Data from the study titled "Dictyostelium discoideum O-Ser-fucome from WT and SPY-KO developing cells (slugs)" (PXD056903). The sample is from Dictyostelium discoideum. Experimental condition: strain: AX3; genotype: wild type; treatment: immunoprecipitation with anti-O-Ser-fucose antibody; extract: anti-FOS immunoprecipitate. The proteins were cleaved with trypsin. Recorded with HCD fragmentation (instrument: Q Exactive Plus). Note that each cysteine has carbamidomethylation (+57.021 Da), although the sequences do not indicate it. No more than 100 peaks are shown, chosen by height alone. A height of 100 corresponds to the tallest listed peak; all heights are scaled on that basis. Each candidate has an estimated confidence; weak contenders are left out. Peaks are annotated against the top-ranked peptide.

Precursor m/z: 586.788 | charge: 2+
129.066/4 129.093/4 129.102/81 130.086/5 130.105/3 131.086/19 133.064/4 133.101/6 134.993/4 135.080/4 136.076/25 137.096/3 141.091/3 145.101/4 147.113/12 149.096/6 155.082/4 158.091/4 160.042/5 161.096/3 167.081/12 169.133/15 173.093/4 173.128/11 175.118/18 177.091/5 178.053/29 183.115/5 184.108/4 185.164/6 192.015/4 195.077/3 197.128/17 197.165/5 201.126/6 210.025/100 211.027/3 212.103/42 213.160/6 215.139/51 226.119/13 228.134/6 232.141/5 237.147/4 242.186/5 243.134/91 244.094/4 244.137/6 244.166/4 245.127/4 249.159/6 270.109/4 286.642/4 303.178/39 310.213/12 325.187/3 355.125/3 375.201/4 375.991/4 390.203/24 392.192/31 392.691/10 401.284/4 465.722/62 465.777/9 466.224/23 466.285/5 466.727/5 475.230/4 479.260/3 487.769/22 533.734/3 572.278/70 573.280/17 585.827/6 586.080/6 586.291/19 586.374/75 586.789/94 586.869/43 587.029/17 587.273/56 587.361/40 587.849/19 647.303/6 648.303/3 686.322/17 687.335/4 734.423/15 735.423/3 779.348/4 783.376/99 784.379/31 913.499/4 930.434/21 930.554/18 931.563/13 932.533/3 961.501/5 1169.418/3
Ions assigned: 129.066: internal AG; 155.082: internal PG; 158.091: y1-NH3; 175.118: y1; 184.108: internal PN-CO; 212.103: internal PN; 215.139: a2; 232.141: y2; 243.134: b2; 244.094: internal GDA; 244.137: b2 isotope; 245.127: internal FP; 270.109: internal PGD; 286.642: y6++; 303.178: y3; 390.203: b3; 392.192: y8++; 392.691: y8++ isotope; 465.722: y9++; 466.224: y9++ isotope; 466.727: y9++ 2nd isotope; 475.230: y5; 572.278: y6; 573.280: y6 isotope; 586.789: p++; 686.322: y7; 783.376: y8; 784.379: y8 isotope; 930.434: y9
Best match: IEFPNPGDAGR (confidence 99%)
Mods: none
Formula: C51H77N15O17
Monoisotopic mass: 1171.5622 Da
Explained intensity: 47%
Bonds covered: 8 of 10
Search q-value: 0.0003